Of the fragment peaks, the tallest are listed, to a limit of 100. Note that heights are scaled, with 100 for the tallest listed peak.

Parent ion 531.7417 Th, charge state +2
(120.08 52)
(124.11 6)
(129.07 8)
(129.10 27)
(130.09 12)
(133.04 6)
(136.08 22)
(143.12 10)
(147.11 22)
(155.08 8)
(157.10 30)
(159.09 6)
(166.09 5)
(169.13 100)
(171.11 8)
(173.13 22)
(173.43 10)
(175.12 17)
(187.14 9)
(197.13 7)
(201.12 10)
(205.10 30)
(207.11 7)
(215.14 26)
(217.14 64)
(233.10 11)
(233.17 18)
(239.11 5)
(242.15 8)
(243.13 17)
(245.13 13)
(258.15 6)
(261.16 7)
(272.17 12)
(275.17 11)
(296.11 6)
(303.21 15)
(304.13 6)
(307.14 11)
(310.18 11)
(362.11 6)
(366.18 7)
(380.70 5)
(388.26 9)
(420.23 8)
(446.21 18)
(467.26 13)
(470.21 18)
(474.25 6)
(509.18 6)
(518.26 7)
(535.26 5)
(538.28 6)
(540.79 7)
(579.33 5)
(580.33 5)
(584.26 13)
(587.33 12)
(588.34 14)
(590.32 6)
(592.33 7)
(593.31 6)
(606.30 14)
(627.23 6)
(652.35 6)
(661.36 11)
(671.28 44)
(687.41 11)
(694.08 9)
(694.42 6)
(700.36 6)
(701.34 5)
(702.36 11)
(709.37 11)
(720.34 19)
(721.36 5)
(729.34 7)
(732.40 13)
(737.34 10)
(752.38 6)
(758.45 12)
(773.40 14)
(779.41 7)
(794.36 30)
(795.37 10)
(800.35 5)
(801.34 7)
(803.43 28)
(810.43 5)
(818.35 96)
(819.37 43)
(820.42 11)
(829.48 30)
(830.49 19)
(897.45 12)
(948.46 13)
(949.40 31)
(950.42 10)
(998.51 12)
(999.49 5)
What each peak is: 120.08 -> immonium F, 129.10 -> y1-18, 130.09 -> y1-17, 133.04 -> immonium C(cam), 136.08 -> immonium Y, 147.11 -> y1, 217.14 -> a2, 245.13 -> b2, 310.18 -> y2, 362.11 -> internal-SNC[+57.0215], 470.21 -> y3, 509.18 -> internal-FSNC[+57.0215], 584.26 -> y4, 671.28 -> y5, 800.35 -> y6-18, 801.34 -> y6-17, 818.35 -> y6, 949.40 -> y7
Candidate: LMFSNC[+57.0215]YK [99%]
Modifications: carbamidomethylation on C6 | Molecular formula: C47H71N11O13S2

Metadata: organism=Homo sapiens. Sample conditions: strain: HEK293T; material: cells; genotype: 3x-FLAG-viperin overexpression; treatment: anti-FLAG pull-down; extract: anti-FLAG immunoprecipitation. Cleaved with trypsin. The spectra come from Orbitrap Fusion, and fragmentation was by HCD.